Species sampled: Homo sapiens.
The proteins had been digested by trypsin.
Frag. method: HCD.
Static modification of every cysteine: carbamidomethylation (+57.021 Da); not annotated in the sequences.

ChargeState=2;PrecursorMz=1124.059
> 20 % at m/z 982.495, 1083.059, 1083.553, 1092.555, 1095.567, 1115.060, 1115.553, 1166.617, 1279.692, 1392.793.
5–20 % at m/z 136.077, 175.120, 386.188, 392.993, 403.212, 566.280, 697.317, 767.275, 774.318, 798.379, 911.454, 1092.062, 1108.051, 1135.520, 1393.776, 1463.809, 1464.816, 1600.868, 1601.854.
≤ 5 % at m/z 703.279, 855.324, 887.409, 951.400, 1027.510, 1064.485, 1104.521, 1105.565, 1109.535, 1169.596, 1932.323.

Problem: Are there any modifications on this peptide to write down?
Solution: Yes, modified as follows: oxidation on M5.

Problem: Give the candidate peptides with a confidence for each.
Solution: QNEQM[Oxidation]HALLAIALTMYPMR
Estimated confidence: 99%

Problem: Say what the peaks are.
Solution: 136.077 -> Y immonium; 175.120 -> y(1); 386.188 -> y(3)-NH3; 403.212 -> y(3); 566.280 -> y(4); 697.317 -> y(5); 767.275 -> b(6)-NH3; 798.379 -> y(6); 911.454 -> y(7); 951.400 -> b(8)-NH3; 982.495 -> y(8); 1064.485 -> b(9)-NH3; 1092.062 -> p-CH4SO^2+; 1092.555 -> p-CH4SO^2+ M+1; 1095.567 -> y(9); 1115.060 -> p-H2O^2+; 1115.553 -> p-NH3^2+; 1135.520 -> b(10)-NH3; 1166.617 -> y(10); 1279.692 -> y(11); 1392.793 -> y(12); 1463.809 -> y(13); 1464.816 -> y(13) M+1; 1600.868 -> y(14)